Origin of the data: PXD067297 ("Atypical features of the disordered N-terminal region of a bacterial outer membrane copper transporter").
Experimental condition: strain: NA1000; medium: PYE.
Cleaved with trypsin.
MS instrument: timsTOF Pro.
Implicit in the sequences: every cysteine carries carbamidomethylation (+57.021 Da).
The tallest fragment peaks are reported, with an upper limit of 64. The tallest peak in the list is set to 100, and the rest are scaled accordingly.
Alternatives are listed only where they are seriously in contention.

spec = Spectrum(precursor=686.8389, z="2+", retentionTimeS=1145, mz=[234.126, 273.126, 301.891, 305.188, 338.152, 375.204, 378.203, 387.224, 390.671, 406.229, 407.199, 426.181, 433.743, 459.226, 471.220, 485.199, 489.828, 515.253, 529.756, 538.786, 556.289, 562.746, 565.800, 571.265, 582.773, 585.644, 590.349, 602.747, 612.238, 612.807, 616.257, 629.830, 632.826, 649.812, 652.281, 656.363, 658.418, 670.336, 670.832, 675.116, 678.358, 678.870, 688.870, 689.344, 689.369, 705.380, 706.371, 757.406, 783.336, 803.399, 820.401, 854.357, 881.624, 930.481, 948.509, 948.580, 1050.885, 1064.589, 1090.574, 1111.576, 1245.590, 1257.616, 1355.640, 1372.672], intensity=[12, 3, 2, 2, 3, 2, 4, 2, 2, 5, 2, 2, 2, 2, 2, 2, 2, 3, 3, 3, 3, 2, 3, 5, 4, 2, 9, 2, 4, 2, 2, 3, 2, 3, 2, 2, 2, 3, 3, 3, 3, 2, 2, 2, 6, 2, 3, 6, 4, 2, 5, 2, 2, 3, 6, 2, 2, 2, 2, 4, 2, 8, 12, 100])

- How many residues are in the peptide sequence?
  Its length is 12 residues.

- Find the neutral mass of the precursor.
  1371.663 Da = 2 × (m/z − 1.00728).

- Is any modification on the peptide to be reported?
  Yes; deamidation on N6.

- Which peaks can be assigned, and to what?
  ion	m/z
y3	305.188
y4	406.229
y6	590.349
y7	705.380
y8	820.401
y9	948.509
y10	1111.576
y10 2+	556.289
y11 2+	629.830
b6	783.336
b7	854.357
y8-NH3	803.399
y9-H2O	930.481
a2	234.126

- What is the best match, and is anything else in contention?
  NFYKDN[Deamidated]ALTTGK
Certainty: 99%
Alternative assignments: none